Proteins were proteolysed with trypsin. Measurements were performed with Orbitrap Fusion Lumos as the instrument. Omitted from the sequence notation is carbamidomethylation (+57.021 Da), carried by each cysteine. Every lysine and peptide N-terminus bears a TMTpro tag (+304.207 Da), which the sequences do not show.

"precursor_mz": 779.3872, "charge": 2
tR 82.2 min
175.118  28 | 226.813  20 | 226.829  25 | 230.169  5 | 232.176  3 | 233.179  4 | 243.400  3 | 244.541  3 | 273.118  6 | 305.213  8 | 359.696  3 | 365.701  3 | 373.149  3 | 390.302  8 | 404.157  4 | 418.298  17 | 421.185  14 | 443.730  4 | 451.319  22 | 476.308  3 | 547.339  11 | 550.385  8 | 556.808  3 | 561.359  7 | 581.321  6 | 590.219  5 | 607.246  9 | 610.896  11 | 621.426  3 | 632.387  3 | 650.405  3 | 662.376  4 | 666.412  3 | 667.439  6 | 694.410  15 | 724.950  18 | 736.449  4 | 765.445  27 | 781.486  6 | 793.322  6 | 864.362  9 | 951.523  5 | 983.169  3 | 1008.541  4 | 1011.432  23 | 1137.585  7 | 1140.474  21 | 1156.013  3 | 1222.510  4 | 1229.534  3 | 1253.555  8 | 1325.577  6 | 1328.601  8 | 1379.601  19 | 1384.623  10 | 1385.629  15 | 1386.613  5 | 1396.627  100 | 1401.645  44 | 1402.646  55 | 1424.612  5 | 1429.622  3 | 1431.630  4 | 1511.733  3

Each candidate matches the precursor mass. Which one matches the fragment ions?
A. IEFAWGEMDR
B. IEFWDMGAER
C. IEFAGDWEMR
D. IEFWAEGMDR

A - IEFAWGEMDR. Matched b and y ions per candidate: 14 for A, 7 for B, 9 for C and 11 for D.

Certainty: confident, 99%
Peak labels: 175.118 is y1, 273.118 is y2-NH3, 305.213 is tag ion, 373.149 is int. WGE, 390.302 is a1, 404.157 is y3-NH3, 418.298 is b1, 421.185 is y3, 547.339 is b2, 590.219 is y5-NH3, 607.246 is y5, 666.412 is a3, 694.410 is b3, 765.445 is b4, 793.322 is y6, 864.362 is y7, 951.523 is b5, 1008.541 is b6, 1011.432 is y8, 1137.585 is b7, 1140.474 is y9